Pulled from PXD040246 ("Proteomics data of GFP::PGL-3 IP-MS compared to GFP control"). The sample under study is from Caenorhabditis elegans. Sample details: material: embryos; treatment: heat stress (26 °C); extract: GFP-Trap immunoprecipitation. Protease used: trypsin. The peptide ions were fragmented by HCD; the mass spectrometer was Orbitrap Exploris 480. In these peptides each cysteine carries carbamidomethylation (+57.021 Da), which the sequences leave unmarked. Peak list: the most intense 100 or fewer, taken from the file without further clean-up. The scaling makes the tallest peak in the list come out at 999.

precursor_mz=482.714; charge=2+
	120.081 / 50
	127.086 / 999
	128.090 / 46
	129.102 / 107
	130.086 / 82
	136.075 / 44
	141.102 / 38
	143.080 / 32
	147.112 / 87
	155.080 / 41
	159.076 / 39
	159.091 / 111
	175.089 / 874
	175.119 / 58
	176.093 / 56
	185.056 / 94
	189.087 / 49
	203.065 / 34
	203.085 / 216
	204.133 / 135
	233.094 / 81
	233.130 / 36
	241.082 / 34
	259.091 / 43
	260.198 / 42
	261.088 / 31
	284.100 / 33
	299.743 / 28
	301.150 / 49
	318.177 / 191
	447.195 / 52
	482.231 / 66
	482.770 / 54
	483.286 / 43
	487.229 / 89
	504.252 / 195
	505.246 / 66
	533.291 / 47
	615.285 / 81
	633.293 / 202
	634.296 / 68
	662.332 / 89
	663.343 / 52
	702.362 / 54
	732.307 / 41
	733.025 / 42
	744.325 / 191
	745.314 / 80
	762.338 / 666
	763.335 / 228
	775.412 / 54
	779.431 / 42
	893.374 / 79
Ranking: {"AMEEWNGK": "99%"}
Mods: none | Monoisotopic mass: 963.4120 Da | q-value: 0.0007 | Neutral mass: 963.413 Da
Ion assignments: 147.112 -> y1 | 204.133 -> y2 | 318.177 -> y3 | 504.252 -> y4 | 633.293 -> y5 | 762.338 -> y6 | 893.374 -> y7 | 447.195 -> y7++ | 203.085 -> b2 | 129.102 -> y1-H2O | 130.086 -> y1-NH3 | 301.150 -> y3-NH3 | 487.229 -> y4-NH3 | 615.285 -> y5-H2O | 744.325 -> y6-H2O | 745.314 -> y6-NH3 | 175.089 -> a2 | 233.094 -> internal ME-CO | 241.082 -> internal EE-H2O | 259.091 -> internal EE | 261.088 -> internal ME | 159.091 -> imm. W | 176.093 -> a2 isotope | 634.296 -> y5 isotope | 763.335 -> y6 isotope